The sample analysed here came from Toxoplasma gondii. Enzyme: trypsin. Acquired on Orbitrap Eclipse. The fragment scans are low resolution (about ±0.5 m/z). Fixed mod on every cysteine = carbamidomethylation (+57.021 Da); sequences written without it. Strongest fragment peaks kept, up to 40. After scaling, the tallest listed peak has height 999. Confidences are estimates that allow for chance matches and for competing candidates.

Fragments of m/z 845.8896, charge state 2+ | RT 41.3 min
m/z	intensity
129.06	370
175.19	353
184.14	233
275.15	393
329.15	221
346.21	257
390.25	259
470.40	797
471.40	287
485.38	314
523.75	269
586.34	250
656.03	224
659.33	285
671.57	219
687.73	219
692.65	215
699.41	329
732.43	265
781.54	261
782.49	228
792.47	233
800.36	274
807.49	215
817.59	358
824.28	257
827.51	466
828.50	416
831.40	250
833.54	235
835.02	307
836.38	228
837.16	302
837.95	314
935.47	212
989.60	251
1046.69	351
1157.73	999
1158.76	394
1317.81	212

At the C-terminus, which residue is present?
Lysine (K).

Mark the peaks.
485.38 -> y5, 732.43 -> y7, 831.40 -> y8, 989.60 -> y10, 1157.73 -> y12, 1317.81 -> y13, 659.33 -> y13^2, 817.59 -> y16^2, 275.15 -> b3, 129.06 -> y1-H2O, 346.21 -> a4, 837.16 -> precursor-H2O^2, 1158.76 -> y12+i

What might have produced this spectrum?
1) GCGVCPAGTVCSPALGK (confident, 99%)

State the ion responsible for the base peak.
Ion y12 is the peak at m/z 1157.73: the last 12 residues (PAGTVCSPALGK), charge 1+.